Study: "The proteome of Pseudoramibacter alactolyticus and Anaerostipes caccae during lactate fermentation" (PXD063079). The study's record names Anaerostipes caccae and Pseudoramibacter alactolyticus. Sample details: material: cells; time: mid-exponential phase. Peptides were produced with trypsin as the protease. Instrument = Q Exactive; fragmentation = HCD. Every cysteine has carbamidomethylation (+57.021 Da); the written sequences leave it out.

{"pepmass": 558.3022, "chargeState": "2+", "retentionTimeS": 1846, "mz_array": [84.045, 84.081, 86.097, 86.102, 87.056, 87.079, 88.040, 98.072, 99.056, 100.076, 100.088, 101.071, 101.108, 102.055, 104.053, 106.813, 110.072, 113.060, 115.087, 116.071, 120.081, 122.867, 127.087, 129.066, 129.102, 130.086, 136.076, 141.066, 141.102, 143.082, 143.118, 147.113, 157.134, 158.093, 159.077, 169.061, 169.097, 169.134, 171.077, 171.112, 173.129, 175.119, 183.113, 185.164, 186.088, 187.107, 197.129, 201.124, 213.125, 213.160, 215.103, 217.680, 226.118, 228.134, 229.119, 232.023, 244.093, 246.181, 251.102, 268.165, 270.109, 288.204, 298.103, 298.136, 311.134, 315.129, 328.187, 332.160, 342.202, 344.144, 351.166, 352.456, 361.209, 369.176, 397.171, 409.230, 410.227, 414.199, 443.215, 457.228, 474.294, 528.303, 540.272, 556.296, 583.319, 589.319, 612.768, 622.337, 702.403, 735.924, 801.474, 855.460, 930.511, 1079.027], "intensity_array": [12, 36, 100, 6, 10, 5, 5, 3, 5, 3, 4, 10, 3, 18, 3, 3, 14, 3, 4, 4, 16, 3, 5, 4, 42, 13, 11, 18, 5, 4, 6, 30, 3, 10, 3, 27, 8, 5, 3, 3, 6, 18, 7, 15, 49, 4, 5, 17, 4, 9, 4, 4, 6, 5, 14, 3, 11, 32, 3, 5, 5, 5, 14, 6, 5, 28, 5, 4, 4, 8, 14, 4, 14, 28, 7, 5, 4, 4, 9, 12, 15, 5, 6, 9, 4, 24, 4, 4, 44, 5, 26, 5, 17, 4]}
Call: ANEVLDIDVK, confident
Modified residues: none
Formula: C48H82N12O18
Monoisotopic mass: 1114.5870 Da
Mass error: +2.5 ppm
Matched intensity: 66%
Bonds covered: 8 of 9
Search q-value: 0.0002
Protein: Malonyl CoA-acyl carrier protein transacylase (fabD, B0MI40)
Position in protein: 47-56
Species: Anaerostipes caccae
Stretches of unproven order: A1-N2
Fragment ions:
- 84.045: Imm-E-H2O
- 84.081: Imm-K-NH3
- 86.097: Imm-L/I
- 87.056: Imm-N
- 88.040: Imm-D
- 101.108: Imm-K
- 102.055: Imm-E
- 129.102: y1-H2O
- 130.086: y1-NH3
- 147.113: y1
- 158.093: a2
- 169.061: b2-NH3
- 185.164: int VL-CO
- 186.088: b2
- 187.107: int DV-CO
- 201.124: int EV-CO
- 213.160: int VL
- 215.103: int DV
- 229.119: int EV
- 244.093: int NE
- 246.181: y2
- 298.103: b3-NH3
- 315.129: b3
- 328.187: int VLD
- 342.202: int EVL
- 344.144: int DID
- 361.209: y3
- 397.171: b4-NH3
- 414.199: b4
- 443.215: int DIDV
- 457.228: int EVLD
- 474.294: y4
- 589.319: y5
- 702.403: y6
- 801.474: y7
- 930.511: y8